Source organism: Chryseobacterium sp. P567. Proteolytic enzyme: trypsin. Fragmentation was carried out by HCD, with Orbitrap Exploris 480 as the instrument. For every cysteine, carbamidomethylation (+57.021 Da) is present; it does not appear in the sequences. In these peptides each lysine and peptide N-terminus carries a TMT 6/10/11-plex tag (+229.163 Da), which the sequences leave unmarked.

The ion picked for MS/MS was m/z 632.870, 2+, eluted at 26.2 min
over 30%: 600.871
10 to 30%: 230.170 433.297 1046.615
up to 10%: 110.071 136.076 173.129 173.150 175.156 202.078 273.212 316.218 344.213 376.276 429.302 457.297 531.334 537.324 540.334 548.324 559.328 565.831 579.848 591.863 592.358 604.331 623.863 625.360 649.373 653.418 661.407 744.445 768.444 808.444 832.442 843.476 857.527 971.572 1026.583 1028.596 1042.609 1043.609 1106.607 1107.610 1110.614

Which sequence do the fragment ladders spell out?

The precursor ion (m/z 632.870, charge 2+) has a neutral mass of 1263.725 Da.

y ladder, read from the C-terminal end, beginning with water plus a proton (19.018):
y1 376.276: +357.258 = K(+229.16)
y2 433.297: +57.021 = G
y3 548.324: +115.027 = D
y4 661.407: +113.083 = L/I
y5 808.444: +147.037 = M(+15.99)
Subtract the last y ion from the whole peptide (MH+): 456.29 = a gap (could be A + R, or L/I + N, or Q + V, after taking off the terminal +229.16, in either order)

b ions: N-terminus first, starting mass one proton (1.007):
b1 344.213: +343.206 = N with the terminal +229.16
b2 457.297: +113.084 = L/I
b3 604.331: +147.034 = M(+15.99)
b5 832.442: +228.111 = a gap (could be D + L/I, or E + V, or M + P, in either order)
Going from the last b ion to the whole peptide (MH+ minus water): 414.28 = a gap (could be G + K(+229.16), in either order)

The peptide NLM[+15.9949]LDGK is the match, with a theoretical mass of 1263.726 Da. The ladders do not distinguish L from I.

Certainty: high, 99%
Annotation:
376.28	y1+
433.30	y2+
548.32	y3+
661.41	y4+
808.44	y5+
344.21	b1+
457.30	b2+
604.33	b3+
832.44	b5+
744.45	y5-CH4SO+
857.53	y6-CH4SO+
540.33	b3-CH4SO+
653.42	b4-CH4SO+
768.44	b5-CH4SO+
316.22	a1+
429.30	a2+
600.87	precursor-CH4SO++
623.86	precursor-H2O++
230.17	tag ion